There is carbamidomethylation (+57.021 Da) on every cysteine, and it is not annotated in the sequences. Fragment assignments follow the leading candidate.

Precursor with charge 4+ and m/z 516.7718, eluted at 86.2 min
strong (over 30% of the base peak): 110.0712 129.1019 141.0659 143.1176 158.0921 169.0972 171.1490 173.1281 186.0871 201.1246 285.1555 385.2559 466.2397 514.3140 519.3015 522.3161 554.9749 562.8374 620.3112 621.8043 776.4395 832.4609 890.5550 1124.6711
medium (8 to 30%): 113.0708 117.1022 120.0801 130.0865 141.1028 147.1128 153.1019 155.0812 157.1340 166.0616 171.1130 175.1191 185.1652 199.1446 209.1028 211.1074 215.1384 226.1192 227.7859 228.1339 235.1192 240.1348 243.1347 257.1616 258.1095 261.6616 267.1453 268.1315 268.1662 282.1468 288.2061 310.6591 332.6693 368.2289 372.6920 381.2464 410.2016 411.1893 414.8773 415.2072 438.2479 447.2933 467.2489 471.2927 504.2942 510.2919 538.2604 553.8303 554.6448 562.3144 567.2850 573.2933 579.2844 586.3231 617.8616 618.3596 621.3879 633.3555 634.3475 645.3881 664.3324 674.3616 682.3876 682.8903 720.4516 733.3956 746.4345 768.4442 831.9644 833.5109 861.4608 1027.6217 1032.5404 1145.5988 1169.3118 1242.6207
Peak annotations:
y1 +K	147.1128
y4 +KAT	447.2933
y5 +D	562.3144
y6 +A	633.3555
y7 +L	746.4345
y8 +D	861.4608
y11 +LGN	1145.5988
y13²⁺ +MA	674.3616
b2 +AH	209.1028
b5 +SGL	466.2397
b6²⁺ +P	282.1468
b7 +G	620.3112
b7²⁺	310.6591
b11	1032.5404
y1-H2O	129.1019
y1-NH3	130.0865
imm. H	110.0712
Leading candidate: AHSGLPGPMALGNDLADKATK (prob. 90%)
PTMs: none
Molecular formula: C88H146N26O29S
Calculated monoisotopic mass: 2063.0470 Da
Precursor mass error: +5.4 ppm
Matched intensity: 16%
Precursor neutral mass: 2063.058 Da

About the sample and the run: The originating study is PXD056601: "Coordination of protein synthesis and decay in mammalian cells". Sampled organism(s): Mus musculus. Peptides were produced with trypsin as the protease. Acquired on Orbitrap Exploris 480 with HCD.